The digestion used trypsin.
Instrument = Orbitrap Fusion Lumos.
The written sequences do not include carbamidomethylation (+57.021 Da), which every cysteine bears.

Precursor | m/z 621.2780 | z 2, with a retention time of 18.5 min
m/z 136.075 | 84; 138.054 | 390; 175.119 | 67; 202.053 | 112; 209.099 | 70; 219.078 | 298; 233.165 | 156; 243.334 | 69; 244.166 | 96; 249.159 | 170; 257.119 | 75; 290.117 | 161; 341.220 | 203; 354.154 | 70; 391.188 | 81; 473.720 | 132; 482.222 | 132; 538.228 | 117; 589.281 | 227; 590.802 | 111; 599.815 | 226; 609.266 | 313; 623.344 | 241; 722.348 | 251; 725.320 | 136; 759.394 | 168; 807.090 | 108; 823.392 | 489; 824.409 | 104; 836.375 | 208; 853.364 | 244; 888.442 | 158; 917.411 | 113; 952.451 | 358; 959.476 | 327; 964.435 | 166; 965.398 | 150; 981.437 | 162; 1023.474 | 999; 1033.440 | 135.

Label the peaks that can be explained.
y1 (175.119); b2 (219.078); b3 (290.117); y3 (391.188); y4 (538.228); p-CH4SO++ (589.281); y5 (609.266); y6 (722.348); y7-CH4SO (759.394); y7 (823.392); y8-CH4SO (888.442); y8 (952.451); y9-CH4SO (959.476); y9 (1023.474)

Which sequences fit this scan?
1) AM[Oxidation]AETIAM[Oxidation]ESR (confidence 99%)

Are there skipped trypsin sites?
Count: 0.

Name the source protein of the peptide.
3-dehydrosphinganine reductase (Kdsr, Q9VBU5), residues 198 to 208.